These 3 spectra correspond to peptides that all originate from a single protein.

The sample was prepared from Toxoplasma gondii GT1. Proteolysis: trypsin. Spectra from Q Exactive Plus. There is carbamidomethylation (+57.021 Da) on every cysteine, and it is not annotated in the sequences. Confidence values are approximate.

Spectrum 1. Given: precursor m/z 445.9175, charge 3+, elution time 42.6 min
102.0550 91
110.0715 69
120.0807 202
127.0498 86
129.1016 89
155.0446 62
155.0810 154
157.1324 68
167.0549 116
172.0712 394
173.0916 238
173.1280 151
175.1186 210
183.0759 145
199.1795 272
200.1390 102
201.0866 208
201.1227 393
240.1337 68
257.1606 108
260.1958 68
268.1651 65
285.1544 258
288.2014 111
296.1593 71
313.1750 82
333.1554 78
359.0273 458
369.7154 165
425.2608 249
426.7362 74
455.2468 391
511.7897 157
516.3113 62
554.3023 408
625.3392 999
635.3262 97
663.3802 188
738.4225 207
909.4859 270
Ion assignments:
| m/z | ion |
|---|---|
| 102.0550 | a1 |
| 110.0715 | H immonium |
| 172.0712 | internal-GN |
| 173.0916 | a2 |
| 175.1186 | y1 |
| 183.0759 | b2-H2O |
| 201.0866 | b2 |
| 285.1544 | internal-IGN |
| 288.2014 | y2 |
| 296.1593 | b3-H2O |
| 313.1750 | y5++ |
| 369.7154 | y6++ |
| 425.2608 | y3 |
| 426.7362 | y7++ |
| 455.2468 | y8++ |
| 511.7897 | y9++ |
| 554.3023 | y4 |
| 625.3392 | y5 |
| 738.4225 | y6 |
| 909.4859 | y8 |
Peptide candidates:
#1 EALIGNIAEHLR (99%)

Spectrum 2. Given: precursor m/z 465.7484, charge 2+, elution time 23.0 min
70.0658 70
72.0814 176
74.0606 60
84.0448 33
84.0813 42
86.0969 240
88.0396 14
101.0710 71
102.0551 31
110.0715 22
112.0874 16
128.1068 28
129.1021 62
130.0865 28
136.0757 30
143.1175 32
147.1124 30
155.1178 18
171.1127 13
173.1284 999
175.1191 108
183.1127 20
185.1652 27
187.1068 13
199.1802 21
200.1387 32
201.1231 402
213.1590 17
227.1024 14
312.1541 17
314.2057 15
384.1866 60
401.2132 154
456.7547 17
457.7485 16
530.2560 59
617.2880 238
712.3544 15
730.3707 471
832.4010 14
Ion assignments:
| m/z | ion |
|---|---|
| 70.0658 | P immonium |
| 72.0814 | V immonium |
| 74.0606 | a1 |
| 84.0448 | E-H2O immonium |
| 86.0969 | L/I immonium |
| 102.0551 | E immonium |
| 112.0874 | R-NH3 immonium |
| 173.1284 | a2 |
| 175.1191 | y1 |
| 183.1127 | b2-H2O |
| 185.1652 | internal-VL-CO |
| 201.1231 | b2 |
| 213.1590 | internal-VL |
| 227.1024 | internal-EP |
| 314.2057 | b3 |
| 384.1866 | y3-NH3 |
| 401.2132 | y3 |
| 530.2560 | y4 |
| 617.2880 | y5 |
| 712.3544 | y6-H2O |
| 730.3707 | y6 |
Peptide candidates:
#1 TVLSEPER (99%)

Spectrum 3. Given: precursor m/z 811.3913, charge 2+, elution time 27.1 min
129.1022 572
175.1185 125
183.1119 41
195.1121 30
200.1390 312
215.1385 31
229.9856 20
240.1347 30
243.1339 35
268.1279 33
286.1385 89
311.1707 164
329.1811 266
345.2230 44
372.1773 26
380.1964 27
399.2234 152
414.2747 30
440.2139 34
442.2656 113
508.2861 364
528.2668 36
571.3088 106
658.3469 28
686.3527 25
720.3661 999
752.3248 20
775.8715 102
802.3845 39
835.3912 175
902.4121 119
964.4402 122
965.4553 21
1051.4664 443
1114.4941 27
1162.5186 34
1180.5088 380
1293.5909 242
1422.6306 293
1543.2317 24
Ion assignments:
| m/z | ion |
|---|---|
| 175.1185 | y1 |
| 183.1119 | b2-NH3 |
| 200.1390 | b2 |
| 215.1385 | internal-EL-CO |
| 243.1339 | internal-EL |
| 311.1707 | b3-H2O |
| 329.1811 | b3 |
| 345.2230 | y3 |
| 372.1773 | internal-ELE |
| 442.2656 | b4 |
| 508.2861 | y4 |
| 571.3088 | b5 |
| 658.3469 | b6 |
| 720.3661 | y6 |
| 775.8715 | y13++ |
| 802.3845 | precursor-H2O++ |
| 835.3912 | y7 |
| 902.4121 | b8 |
| 964.4402 | y8 |
| 1051.4664 | y9 |
| 1114.4941 | b10 |
| 1180.5088 | y10 |
| 1293.5909 | y11 |
| 1422.6306 | y12 |
Peptide candidates:
#1 AKELESEDPDYAVR (99%)

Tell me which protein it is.
Peroxisomal catalase (Q9XZD5).

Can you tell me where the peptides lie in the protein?
AKELESEDPDYAVR (239-252), TVLSEPER (442-449), EALIGNIAEHLR (450-461).

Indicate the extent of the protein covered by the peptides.
covered=34; length=502 residues; coverage=7%